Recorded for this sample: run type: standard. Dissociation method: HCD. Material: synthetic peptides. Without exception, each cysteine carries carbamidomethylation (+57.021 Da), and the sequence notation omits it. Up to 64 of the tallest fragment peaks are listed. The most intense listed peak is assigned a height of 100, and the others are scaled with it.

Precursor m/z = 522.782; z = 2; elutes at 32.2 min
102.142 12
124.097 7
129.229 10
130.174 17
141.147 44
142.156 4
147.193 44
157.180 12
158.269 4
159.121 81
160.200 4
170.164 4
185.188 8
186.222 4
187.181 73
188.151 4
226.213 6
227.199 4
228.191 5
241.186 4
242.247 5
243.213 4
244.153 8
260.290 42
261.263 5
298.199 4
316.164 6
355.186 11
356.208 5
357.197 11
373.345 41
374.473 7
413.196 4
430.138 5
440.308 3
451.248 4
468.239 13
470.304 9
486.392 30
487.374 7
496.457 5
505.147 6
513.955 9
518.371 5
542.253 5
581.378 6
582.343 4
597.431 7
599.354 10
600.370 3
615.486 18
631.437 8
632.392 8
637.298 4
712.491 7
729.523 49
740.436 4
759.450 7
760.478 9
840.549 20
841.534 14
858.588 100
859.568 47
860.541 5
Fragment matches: -
Possible identities:
1. GEENELLLK [0.60]